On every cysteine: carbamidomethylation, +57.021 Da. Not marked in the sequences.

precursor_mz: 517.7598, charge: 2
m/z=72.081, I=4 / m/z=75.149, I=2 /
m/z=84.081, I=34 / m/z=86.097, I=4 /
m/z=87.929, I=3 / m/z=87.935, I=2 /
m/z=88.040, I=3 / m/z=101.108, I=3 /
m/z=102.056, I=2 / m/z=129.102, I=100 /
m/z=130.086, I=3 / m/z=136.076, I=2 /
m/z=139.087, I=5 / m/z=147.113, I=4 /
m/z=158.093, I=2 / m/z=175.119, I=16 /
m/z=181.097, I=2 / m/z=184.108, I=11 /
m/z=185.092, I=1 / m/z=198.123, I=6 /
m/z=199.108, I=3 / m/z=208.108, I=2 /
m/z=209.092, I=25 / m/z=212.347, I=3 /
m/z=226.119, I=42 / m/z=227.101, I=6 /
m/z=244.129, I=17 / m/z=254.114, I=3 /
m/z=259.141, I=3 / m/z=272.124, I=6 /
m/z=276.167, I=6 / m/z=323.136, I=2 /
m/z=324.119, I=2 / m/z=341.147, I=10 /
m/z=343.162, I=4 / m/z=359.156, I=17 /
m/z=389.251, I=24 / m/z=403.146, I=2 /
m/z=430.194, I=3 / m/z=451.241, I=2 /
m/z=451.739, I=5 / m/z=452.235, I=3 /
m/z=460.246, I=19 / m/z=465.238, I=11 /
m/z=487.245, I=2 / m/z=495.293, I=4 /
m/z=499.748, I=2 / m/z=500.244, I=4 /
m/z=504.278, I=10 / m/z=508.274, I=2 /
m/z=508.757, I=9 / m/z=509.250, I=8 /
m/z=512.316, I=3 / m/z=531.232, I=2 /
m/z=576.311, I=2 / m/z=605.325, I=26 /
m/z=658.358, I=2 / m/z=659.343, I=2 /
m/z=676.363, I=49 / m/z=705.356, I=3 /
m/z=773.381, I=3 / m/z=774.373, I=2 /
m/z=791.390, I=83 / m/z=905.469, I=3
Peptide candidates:
  DKDATDLTR, probability 99%
Mods: none; Chemical formula: C41H71N13O18; Monoisotopic mass: 1033.5040 Da; Precursor mass error: +1.0 ppm; Bond coverage: 8 of 8; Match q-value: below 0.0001; Stretches of unproven order: none
Peak identities: 175.119 -> y1 | 276.167 -> y2 | 389.251 -> y3 | 504.278 -> y4 | 605.325 -> y5 | 676.363 -> y6 | 791.390 -> y7 | 460.246 -> y8^2 | 244.129 -> b2 | 359.156 -> b3 | 430.194 -> b4 | 158.093 -> y1-17 | 259.141 -> y2-17 | 658.358 -> y6-18 | 659.343 -> y6-17 | 773.381 -> y7-18 | 451.241 -> y8-18^2 | 226.119 -> b2-18 | 227.101 -> b2-17 | 341.147 -> b3-18 | 88.040 -> a1 | 508.757 -> precursor-18^2 | 509.250 -> precursor-17^2 | 403.146 -> internal DATD | 84.081 -> K-17 immonium | 86.097 -> L/I immonium | 101.108 -> K immonium

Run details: The sample is from Mus musculus. The study examines brain proteome changes in a creatine transporter (Slc6a8) knockout mouse model of creatine transporter deficiency and the effect of intranasal dodecyl creatine ester treatment. Label-free proteomics was done on cortex, hippocampus, cerebellum, brain stem and muscle from wild-type, vehicle-treated knockout and treated knockout mice (8 per group). This run set holds vehicle-treated knockout and wild-type mice. Digestion was done with trypsin. Spectra were recorded on Q Exactive HF using HCD fragmentation.